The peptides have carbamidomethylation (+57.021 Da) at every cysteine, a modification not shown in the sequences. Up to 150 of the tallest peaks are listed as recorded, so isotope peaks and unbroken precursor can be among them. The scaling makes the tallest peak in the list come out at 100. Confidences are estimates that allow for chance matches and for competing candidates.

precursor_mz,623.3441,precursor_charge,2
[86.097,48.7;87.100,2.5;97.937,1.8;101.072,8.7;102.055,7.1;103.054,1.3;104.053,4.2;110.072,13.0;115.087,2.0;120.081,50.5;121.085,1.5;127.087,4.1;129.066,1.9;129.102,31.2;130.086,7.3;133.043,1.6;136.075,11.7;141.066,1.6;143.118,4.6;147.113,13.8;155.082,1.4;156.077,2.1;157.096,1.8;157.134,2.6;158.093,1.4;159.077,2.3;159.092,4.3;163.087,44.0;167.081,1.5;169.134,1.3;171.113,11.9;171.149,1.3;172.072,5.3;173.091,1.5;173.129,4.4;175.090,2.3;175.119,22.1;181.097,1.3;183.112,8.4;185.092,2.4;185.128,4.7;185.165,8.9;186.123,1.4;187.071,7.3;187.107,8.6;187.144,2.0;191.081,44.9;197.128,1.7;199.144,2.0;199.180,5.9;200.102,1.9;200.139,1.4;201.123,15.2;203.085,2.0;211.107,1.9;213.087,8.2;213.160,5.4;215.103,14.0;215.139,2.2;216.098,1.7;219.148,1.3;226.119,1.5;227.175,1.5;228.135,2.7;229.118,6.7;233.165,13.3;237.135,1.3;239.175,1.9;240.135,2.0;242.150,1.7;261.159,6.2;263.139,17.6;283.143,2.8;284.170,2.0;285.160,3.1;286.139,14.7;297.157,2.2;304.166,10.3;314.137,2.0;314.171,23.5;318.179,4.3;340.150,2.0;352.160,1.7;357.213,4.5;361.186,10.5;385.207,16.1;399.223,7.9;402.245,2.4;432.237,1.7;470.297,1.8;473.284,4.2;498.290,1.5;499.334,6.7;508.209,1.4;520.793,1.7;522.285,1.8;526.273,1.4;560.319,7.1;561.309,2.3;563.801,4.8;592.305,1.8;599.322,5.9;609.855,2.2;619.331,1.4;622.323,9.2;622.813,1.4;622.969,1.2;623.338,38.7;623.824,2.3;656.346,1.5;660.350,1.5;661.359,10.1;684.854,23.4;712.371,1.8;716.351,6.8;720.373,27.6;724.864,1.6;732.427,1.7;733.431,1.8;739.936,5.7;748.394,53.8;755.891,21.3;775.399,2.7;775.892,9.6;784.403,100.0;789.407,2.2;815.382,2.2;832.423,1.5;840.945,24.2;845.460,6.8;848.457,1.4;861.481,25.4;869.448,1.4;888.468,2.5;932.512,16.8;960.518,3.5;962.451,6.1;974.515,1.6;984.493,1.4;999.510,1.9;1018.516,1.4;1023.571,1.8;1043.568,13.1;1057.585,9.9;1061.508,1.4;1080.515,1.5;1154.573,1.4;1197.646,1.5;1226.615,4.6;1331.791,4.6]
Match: VDVAISTSALNR (99%)
Modifications: none
Formula: C52H92N16O19
Explained intensity: 25%
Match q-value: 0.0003
From protein: COMM domain-containing protein 5 (NEMVEDRAFT_v1g226878, A7S655)
Position in protein: 156-167
Species: Nematostella vectensis
Residues the ladder does not order: V1-D2, L10-N11
Matched peaks:
| m/z | ion |
|---|---|
| 86.097 | imm(L/I) |
| 87.100 | imm(L/I) M+1 |
| 158.093 | y1-NH3 |
| 175.119 | y1 |
| 187.107 | a2 |
| 215.103 | b2 |
| 286.139 | int DVA |
| 314.171 | b3 |
| 357.213 | a4 |
| 385.207 | b4 |
| 399.223 | int DVAI |
| 402.245 | y3 |
| 470.297 | a5 |
| 473.284 | y4 |
| 498.290 | b5 |
| 560.319 | y5 |
| 661.359 | y6 |
| 748.394 | y7 |
| 861.481 | y8 |
| 932.512 | y9 |

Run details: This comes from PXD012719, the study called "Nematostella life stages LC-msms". Sample origin: Nematostella vectensis. The proteins underwent trypsin digestion. Instrument used: Q Exactive. Fragments with a clear isotope pattern were recalculated as singly charged ions.